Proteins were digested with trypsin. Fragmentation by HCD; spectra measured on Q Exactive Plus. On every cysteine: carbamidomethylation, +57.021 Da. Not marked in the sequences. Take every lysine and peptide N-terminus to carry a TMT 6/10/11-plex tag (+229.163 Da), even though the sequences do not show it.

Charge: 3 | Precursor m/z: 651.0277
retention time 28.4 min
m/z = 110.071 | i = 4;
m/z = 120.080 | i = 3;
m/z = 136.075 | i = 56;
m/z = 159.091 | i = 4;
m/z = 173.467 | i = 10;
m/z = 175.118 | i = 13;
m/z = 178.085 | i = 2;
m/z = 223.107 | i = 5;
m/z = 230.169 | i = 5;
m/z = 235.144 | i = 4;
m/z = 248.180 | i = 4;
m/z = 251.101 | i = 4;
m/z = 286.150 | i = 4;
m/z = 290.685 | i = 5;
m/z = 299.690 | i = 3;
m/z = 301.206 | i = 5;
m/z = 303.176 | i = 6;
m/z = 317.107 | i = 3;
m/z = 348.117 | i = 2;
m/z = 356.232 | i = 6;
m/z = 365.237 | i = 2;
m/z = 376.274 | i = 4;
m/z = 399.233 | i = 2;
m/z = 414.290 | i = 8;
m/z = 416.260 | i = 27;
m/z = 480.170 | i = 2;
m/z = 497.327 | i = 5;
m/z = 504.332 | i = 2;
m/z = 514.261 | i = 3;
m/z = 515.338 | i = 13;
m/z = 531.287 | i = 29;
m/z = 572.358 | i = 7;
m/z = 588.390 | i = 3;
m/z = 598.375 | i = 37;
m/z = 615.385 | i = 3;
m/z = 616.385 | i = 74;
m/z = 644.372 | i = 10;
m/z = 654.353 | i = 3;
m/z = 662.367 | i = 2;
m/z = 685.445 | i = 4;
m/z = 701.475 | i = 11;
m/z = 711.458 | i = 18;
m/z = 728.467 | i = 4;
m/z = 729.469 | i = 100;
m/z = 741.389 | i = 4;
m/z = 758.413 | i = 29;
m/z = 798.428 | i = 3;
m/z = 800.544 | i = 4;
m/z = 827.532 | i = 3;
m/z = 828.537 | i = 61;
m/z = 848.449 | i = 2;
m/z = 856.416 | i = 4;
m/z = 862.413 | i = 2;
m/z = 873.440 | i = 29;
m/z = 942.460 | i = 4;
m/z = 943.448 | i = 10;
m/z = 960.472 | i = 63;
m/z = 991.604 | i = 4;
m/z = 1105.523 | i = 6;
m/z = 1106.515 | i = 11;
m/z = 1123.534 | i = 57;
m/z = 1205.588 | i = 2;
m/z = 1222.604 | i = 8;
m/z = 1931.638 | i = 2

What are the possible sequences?
ALTTLVYSDNIDLQR
Confidence: 0.99

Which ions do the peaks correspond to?
* 729.469 = b5
* 616.385 = b4
* 960.472 = y8
* 828.537 = b6
* 1123.534 = y9
* 136.075 = Y immonium
* 598.375 = b4-H2O
* 873.440 = y7
* 531.287 = y4
* 758.413 = y6
* 416.260 = y3
* 711.458 = b5-H2O
* 175.118 = y1
* 515.338 = b3
* 701.475 = a5
* 1106.515 = y9-NH3
* 943.448 = y8-NH3
* 644.372 = y5
* 414.290 = b2
* 1222.604 = y10
* 1105.523 = y9-H2O
* 303.176 = y2
* 230.169 = whole tag
* 497.327 = b3-H2O
* 223.107 = internal YS-CO
* 301.206 = b1
* 286.150 = y2-NH3
* 991.604 = b7
* 942.460 = y8-H2O
* 856.416 = y7-NH3
* 251.101 = internal YS
* 741.389 = y6-NH3
* 800.544 = a6
* 317.107 = internal SDN
* 588.390 = a4
* 514.261 = y4-NH3
* 480.170 = internal YSDN
* 399.233 = y3-NH3

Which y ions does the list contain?
y1, y2, y3, y4, y5, y6, y7, y8, y9 and y10.